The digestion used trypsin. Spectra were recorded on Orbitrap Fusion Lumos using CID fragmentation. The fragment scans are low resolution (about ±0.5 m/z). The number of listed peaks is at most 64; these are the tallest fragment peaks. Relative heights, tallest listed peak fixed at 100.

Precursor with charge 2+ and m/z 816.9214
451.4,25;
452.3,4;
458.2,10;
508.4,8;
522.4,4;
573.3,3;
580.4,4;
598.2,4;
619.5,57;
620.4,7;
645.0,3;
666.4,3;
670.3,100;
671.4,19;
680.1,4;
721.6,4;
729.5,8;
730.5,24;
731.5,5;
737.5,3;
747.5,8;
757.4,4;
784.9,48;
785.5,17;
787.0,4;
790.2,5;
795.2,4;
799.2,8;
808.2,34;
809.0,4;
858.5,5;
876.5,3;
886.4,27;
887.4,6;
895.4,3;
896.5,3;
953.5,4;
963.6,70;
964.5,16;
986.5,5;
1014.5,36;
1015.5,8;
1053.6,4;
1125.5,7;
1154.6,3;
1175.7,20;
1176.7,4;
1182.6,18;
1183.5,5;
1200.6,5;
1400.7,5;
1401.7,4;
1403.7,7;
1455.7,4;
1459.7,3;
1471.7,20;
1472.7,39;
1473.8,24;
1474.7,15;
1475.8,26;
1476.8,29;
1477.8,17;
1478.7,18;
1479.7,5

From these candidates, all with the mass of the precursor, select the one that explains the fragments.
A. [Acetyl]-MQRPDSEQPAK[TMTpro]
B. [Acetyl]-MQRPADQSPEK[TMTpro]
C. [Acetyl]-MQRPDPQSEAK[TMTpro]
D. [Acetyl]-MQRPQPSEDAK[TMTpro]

Answer: A
For the b and y ions, the match counts are 16 for A, 9 for B, 11 for C and 8 for D.

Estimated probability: 99%
Fragment matches: {"670.3": "b5+", "963.6": "y6+", "619.5": "y3+", "1014.5": "b8+", "808.2": "p-H2O++", "886.4": "b7+", "451.4": "y1+", "730.5": "y4-NH3+ or y10++", "1175.7": "y8+", "671.4": "b5+ isotope", "1182.6": "b10+", "964.5": "y6+ isotope", "458.2": "b3+", "1015.5": "b8+ isotope", "747.5": "y4+", "729.5": "y4-H2O+", "620.4": "y3+ isotope", "887.4": "b7+ isotope", "986.5": "a8+", "1183.5": "b10+ isotope", "757.4": "b6+", "1176.7": "y8+ isotope", "452.3": "y1+ isotope", "522.4": "y2+", "876.5": "y5+", "1154.6": "a10+", "666.4": "y9++"}